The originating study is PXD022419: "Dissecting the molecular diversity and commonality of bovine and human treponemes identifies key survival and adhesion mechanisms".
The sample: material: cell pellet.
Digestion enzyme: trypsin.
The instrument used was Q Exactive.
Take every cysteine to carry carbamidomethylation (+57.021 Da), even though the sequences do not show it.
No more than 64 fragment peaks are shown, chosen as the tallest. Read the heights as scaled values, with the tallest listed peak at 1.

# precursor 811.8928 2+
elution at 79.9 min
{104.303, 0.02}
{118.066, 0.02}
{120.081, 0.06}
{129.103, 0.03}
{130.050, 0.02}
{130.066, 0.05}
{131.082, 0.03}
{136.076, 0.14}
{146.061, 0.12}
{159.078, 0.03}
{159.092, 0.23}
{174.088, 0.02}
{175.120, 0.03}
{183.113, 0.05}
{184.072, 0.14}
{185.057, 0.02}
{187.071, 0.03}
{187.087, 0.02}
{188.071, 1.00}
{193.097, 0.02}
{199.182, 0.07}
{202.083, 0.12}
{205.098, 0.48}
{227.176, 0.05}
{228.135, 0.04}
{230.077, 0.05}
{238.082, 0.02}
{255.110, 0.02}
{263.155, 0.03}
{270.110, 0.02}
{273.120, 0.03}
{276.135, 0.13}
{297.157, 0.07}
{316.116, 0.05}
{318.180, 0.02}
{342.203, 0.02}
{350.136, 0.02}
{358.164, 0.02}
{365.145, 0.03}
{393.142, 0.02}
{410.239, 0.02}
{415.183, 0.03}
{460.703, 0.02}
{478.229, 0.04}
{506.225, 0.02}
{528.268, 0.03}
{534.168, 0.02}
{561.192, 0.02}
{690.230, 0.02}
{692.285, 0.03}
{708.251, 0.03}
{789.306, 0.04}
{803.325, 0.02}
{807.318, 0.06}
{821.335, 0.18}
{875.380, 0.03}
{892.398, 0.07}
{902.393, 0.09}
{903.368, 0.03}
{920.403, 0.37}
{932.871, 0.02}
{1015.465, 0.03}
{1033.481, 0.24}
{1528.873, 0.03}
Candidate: LN[Deamidated]GGYGEEVLINSAW
ID confidence: leaning, 65%
Neutral mass: 1621.771 Da
What each peak is:
int. SA-CO: 131.082
Y immonium: 136.076
int. SA: 159.078
W immonium: 159.092
int. NS-CO: 174.088
int. NS-H2O: 184.072
int. GE: 187.071
y(1)-H2O: 187.087
int. LI-CO: 199.182
int. NS: 202.083
y(1): 205.098
int. LI: 227.176
int. IN: 228.135
int. N[Deamidated]GG: 230.077
int. NSA-H2O: 255.110
int. NSA: 273.120
y(2): 276.135
int. GEE: 316.116
int. EVL: 342.203
int. YGE: 350.136
int. EEV: 358.164
int. N[Deamidated]GGY: 393.142
int. GEEV: 415.183
a(5): 478.229
b(5): 506.225
b(7): 692.285
b(8)-H2O: 803.325
b(8): 821.335
b(9)-H2O: 902.393
b(9)-NH3: 903.368
b(9): 920.403
b(10)-H2O: 1015.465
b(10): 1033.481